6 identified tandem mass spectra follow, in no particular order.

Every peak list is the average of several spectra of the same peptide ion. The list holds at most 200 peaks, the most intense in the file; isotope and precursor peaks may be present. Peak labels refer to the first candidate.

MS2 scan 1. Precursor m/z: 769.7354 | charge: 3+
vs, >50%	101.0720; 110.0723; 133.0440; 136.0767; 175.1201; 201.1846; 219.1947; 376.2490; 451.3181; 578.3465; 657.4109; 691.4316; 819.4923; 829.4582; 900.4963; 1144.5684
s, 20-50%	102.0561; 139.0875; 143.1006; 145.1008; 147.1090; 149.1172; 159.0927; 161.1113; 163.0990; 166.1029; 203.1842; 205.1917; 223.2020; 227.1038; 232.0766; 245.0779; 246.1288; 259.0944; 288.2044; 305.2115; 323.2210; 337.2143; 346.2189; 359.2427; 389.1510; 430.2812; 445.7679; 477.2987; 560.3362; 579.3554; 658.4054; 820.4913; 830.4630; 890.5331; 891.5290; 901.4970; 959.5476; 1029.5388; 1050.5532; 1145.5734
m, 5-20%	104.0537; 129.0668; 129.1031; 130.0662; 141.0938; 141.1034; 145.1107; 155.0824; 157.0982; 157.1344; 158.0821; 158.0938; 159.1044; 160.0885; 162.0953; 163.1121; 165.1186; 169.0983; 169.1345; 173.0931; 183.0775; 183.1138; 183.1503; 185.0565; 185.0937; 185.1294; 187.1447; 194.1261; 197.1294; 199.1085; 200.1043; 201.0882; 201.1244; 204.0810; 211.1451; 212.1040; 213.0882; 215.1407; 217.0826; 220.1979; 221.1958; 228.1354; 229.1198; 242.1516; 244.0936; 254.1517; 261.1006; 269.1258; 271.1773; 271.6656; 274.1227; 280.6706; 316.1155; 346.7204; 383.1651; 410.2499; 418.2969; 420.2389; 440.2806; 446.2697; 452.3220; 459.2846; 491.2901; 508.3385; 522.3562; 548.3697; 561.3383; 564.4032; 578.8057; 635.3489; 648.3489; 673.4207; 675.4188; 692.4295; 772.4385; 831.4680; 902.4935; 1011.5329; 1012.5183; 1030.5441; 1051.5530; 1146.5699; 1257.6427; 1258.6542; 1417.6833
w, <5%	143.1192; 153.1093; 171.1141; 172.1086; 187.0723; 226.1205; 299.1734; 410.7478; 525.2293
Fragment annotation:
175.1201 y1 +R
288.2044 y2 +L
359.2427 y3 +A
430.2812 y4 +A
657.4109 y6 +NL
772.4385 y7 +D
829.4582 y8 +G
900.4963 y9 +A
1029.5388 y10 +E
1144.5684 y11 +D
1257.6427 y12 +L
1417.6833 y13 +C[+57.0215]
376.2490 b1 +[+304.2054]-A
477.2987 b2 +T
578.3465 b3 +T
691.4316 b4 +L
819.4923 b5 +Q
890.5331 b6 +A
1050.5532 b7 +C[+57.0215]
158.0938 y1-NH3
271.1773 y2-NH3
1011.5329 y10-H2O
1012.5183 y10-NH3
459.2846 b2-H2O
560.3362 b3-H2O
673.4207 b4-H2O
244.0936 int. AGD
299.1734 int. NLA
316.1155 int. DEA
389.1510 int. C[+57.0215]LD
101.0720 Imm-Q
102.0561 Imm-E
133.0440 Imm-C(cam)
305.2115 tag ion
561.3383 b3-H2O M+1
579.3554 b3 M+1
658.4054 y6 M+1
692.4295 b4 M+1
820.4913 b5 M+1
830.4630 y8 M+1
831.4680 y8 M+2
891.5290 b6 M+1
901.4970 y9 M+1
902.4935 y9 M+2
1030.5441 y10 M+1
1051.5530 b7 M+1
1145.5734 y11 M+1
1146.5699 y11 M+2
1258.6542 y12 M+1
Putative peptide: [+304.2054]-ATTLQAC[+57.0215]LDEAGDNLAALR (99%)
Modified residues: an iTRAQ 8-plex tag on the N-terminus and carbamidomethylation on C7; Calculated monoisotopic mass: 2306.1843 Da; From protein: Replication restart protein PriC (priC, P23862)

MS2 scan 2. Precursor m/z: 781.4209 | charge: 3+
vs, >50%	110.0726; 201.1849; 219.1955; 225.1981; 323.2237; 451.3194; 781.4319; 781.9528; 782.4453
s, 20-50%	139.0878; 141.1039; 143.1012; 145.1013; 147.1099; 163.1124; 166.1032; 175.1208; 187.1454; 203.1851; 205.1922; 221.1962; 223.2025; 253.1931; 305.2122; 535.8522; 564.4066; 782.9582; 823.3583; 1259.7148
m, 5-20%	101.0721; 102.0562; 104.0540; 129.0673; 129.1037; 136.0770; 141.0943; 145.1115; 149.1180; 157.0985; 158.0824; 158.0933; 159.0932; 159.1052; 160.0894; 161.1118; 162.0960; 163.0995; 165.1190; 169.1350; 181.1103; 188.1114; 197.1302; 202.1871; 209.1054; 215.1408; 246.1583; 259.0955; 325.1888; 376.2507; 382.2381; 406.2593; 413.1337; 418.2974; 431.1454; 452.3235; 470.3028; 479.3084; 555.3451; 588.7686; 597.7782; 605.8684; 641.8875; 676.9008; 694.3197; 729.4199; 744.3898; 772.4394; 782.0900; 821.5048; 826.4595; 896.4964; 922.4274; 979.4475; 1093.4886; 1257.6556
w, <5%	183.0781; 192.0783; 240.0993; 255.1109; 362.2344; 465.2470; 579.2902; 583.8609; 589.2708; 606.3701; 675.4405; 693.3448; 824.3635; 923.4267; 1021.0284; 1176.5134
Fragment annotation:
451.3194 y1 +K[+304.2054]
564.4066 y2 +L
821.5048 y4 +EQ
465.2470 b1 +[+304.2054]-C[+57.0215]
579.2902 b2 +N
694.3197 b3 +N[+0.9840]
823.3583 b4 +E
922.4274 b5 +V
979.4475 b6 +G
1093.4886 b7 +N
675.4405 y3-NH3
1176.5134 b8-H2O
781.4319 prec(3+)
101.0721 Imm-Q
102.0562 Imm-E
305.2122 tag ion
452.3235 y1 M+1
824.3635 b4 M+1
923.4267 b5 M+1
Putative peptide: [+304.2054]-C[+57.0215]NN[+0.9840]EVGNTLTLEQLK[+304.2054] (85%); or [+304.2054]-C[+57.0215]N[+0.9840]NEVGNTLTLEQLK[+304.2054] (5%)
The doubt is over which residue is modified.
Modified residues: an iTRAQ 8-plex tag on the N-terminus, carbamidomethylation on C1, deamidation on N3 and an iTRAQ 8-plex tag on K15; Calculated monoisotopic mass: 2341.2409 Da; From protein: NAD-dependent dihydropyrimidine dehydrogenase subunit PreT (preT, P76440)

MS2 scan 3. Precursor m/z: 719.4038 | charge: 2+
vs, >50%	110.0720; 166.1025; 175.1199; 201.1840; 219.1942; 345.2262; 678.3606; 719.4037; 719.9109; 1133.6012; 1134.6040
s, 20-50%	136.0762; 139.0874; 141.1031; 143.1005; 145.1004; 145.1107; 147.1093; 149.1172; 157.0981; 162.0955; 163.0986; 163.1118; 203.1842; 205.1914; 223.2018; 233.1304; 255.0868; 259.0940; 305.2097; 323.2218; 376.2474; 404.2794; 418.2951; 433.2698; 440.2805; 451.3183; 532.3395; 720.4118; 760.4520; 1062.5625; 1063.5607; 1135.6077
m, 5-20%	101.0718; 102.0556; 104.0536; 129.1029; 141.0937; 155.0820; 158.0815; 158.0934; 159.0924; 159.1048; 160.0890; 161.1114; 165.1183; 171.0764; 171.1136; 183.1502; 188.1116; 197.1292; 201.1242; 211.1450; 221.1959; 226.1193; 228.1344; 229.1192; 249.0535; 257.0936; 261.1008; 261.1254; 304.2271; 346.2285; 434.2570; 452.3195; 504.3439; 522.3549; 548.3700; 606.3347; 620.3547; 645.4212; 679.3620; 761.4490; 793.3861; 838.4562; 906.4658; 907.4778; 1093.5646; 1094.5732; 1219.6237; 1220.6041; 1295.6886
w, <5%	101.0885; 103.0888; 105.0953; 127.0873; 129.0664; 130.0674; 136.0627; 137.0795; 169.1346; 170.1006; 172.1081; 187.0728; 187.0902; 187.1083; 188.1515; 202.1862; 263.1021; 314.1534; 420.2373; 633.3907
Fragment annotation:
175.1199 y1 +R
345.2262 y3 +AV
678.3606 y6 +FAD
793.3861 y7 +D
906.4658 y8 +I
1062.5625 y10 +GV
376.2474 b1 +[+304.2054]-A
433.2698 b2 +G
532.3395 b3 +V
645.4212 b4 +I
760.4520 b5 +D
1093.5646 b8 +FAD
158.0934 y1-NH3
504.3439 a3
719.4037 prec(2+)
305.2097 tag ion
346.2285 y3 M+1
679.3620 y6 M+1
719.9109 prec(2+) M+1
720.4118 prec(2+) M+2
761.4490 b5 M+1
907.4778 y8 M+1
1063.5607 y10 M+1
1094.5732 b8 M+1
Putative peptide: [+304.2054]-AGVIDFADAVR (99%)
Modified residues: an iTRAQ 8-plex tag on the N-terminus; Calculated monoisotopic mass: 1436.7930 Da; From protein: Malonyl CoA-acyl carrier protein transacylase (fabD, P0AAI9)

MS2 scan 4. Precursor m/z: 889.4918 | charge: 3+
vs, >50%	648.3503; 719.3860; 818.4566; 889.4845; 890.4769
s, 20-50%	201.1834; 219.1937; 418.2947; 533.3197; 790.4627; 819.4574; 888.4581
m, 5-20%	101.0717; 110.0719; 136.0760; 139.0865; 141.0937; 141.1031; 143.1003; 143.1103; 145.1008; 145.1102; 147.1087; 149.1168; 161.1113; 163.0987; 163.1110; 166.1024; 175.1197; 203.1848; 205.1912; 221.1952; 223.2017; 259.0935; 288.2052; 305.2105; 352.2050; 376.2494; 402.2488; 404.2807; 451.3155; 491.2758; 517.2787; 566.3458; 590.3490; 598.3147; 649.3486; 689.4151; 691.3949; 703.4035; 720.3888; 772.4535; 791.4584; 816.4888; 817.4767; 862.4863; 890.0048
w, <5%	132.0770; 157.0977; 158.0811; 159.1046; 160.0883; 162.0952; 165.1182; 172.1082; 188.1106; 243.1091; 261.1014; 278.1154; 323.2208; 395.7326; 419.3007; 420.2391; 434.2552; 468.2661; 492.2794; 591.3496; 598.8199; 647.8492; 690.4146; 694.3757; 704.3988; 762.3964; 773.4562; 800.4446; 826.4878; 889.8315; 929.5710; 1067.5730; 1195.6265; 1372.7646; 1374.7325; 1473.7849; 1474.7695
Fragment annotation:
451.3155 y1 +K[+304.2054]
566.3458 y2 +D
703.4035 y3 +H
352.2050 y3(2+)
816.4888 y4 +L
929.5710 y5 +I
1372.7646 y9
800.4446 y11(2+) +QV
376.2494 b1 +[+304.2054]-A
491.2758 b2 +D
590.3490 b3 +V
689.4151 b4 +V
790.4627 b5 +T
1067.5730 b7 +YN
1195.6265 b8 +Q
772.4535 b5-H2O
889.4845 prec(3+)
101.0717 Imm-Q
110.0719 Imm-H
136.0760 Imm-Y
305.2105 tag ion
492.2794 b2 M+1
591.3496 b3 M+1
690.4146 b4 M+1
704.3988 y3 M+1
773.4562 b5-H2O M+1
791.4584 b5 M+1
889.8315 prec(3+) M+1
Putative peptide: [+304.2054]-ADVVTYNQVTDVQILHDK[+304.2054] (99%)
Modified residues: an iTRAQ 8-plex tag on the N-terminus and an iTRAQ 8-plex tag on K18; Calculated monoisotopic mass: 2665.4537 Da; From protein: Thiosulfate-binding protein (cysP, P16700)

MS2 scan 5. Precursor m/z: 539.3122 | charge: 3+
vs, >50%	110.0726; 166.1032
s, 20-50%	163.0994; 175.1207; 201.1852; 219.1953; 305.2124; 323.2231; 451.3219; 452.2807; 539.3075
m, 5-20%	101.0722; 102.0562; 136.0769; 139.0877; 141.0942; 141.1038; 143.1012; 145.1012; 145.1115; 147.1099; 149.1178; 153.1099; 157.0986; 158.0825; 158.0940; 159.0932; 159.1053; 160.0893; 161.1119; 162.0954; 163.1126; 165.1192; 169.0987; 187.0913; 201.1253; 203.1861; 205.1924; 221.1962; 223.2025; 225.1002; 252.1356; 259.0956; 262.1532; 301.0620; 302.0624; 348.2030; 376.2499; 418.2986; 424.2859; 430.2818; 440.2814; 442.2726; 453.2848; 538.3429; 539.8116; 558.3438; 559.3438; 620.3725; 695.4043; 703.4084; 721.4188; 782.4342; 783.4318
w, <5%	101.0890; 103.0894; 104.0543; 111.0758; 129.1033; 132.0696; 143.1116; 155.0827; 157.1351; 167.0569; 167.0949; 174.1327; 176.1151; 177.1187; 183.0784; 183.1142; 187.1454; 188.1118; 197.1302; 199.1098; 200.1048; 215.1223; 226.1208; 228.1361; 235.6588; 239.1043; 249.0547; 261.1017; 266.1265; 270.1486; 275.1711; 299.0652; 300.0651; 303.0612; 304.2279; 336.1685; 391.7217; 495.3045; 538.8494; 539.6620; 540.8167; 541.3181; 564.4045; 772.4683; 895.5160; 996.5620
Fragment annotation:
175.1207 y1 +R
430.2818 y4 +AAL
558.3438 y5 +Q
695.4043 y6 +H
348.2030 y6(2+)
782.4342 y7 +S
391.7217 y7(2+)
895.5160 y8 +I
996.5620 y9 +T
452.2807 b1 +[+304.2054]-F
620.3725 b3 +PA
721.4188 b4 +T
158.0940 y1-NH3
541.3181 y5-NH3
703.4084 b4-H2O
424.2859 a1
252.1356 int. PAT-H2O
270.1486 int. PAT
101.0722 Imm-Q
110.0726 Imm-H
305.2124 tag ion
111.0758 Imm-H M+1
453.2848 b1 M+1
559.3438 y5 M+1
783.4318 y7 M+1
Putative peptide: [+304.2054]-FPATISHQAALR (99%)
Modified residues: an iTRAQ 8-plex tag on the N-terminus; Calculated monoisotopic mass: 1614.9149 Da; From protein: UPF0759 protein YecE (yecE, P37348)

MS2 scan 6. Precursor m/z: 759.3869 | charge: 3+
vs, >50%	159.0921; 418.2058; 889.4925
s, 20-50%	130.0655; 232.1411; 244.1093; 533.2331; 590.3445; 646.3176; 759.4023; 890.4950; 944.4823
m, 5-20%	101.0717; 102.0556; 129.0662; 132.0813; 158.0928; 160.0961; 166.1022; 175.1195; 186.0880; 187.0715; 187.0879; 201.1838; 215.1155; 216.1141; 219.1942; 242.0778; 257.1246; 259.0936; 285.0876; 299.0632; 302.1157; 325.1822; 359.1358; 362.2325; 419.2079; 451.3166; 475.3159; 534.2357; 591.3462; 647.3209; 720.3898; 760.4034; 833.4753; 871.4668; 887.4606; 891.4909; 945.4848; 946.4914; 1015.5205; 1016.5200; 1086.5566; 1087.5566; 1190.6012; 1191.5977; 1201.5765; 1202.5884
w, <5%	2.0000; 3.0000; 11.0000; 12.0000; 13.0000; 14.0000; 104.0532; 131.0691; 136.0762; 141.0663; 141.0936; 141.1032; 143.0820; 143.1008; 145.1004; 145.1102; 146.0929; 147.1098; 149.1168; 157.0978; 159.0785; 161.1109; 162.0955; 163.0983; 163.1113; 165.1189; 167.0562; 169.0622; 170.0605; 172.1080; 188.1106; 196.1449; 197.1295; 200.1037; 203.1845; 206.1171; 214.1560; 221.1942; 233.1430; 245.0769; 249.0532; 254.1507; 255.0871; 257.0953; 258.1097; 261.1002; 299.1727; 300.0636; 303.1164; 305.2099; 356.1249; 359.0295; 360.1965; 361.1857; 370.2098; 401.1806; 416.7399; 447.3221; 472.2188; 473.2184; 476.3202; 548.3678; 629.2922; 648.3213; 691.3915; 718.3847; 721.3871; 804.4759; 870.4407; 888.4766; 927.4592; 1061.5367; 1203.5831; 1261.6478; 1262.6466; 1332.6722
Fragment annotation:
175.1195 y1 +R
232.1411 y2 +G
361.1857 y3 +E
418.2058 y4 +G
533.2331 y5 +D
646.3176 y6 +I
887.4606 y8 +QL
944.4823 y9 +G
1015.5205 y10 +A
1086.5566 y11 +A
1201.5765 y12 +D
362.2325 b1 +[+304.2054]-G
475.3159 b2 +L
590.3445 b3 +D
889.4925 b6 +ELG
1190.6012 b8 +WD
1261.6478 b9 +A
1332.6722 b10 +A
158.0928 y1-NH3
215.1155 y2-NH3
401.1806 y4-NH3
629.2922 y6-NH3
870.4407 y8-NH3
927.4592 y9-NH3
447.3221 a2
129.0662 int. AG
143.0820 int. AA
159.0785 int. DA-CO
186.0880 int. GQ
187.0715 int. DA
200.1037 int. AAG
216.1141 int. GW-CO
244.1093 int. GW
245.0769 int. DE
257.1246 int. AGQ
258.1097 int. DAA
299.1727 int. GQL
302.1157 int. WD
359.1358 int. GWD
370.2098 int. AGQL
472.2188 int. LGWD
101.0717 Imm-Q
102.0556 Imm-E
159.0921 Imm-W
305.2099 tag ion
160.0961 Imm-W M+1
233.1430 y2 M+1
303.1164 int. WD M+1
419.2079 y4 M+1
473.2184 int. LGWD M+1
476.3202 b2 M+1
534.2357 y5 M+1
591.3462 b3 M+1
647.3209 y6 M+1
648.3213 y6 M+2
888.4766 y8 M+1
890.4950 b6 M+1
891.4909 b6 M+2
945.4848 y9 M+1
946.4914 y9 M+2
1016.5200 y10 M+1
1087.5566 y11 M+1
1191.5977 b8 M+1
1202.5884 y12 M+1
1203.5831 y12 M+2
1262.6466 b9 M+1
Putative peptide: [+304.2054]-GLDELGWDAAGQLIDGEGR (99%)
Modified residues: an iTRAQ 8-plex tag on the N-terminus; Calculated monoisotopic mass: 2275.1387 Da; From protein: Bifunctional glutathionylspermidine synthetase/amidase (gss, P0AES0)

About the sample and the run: The material is from Escherichia coli. Fragmentation: HCD.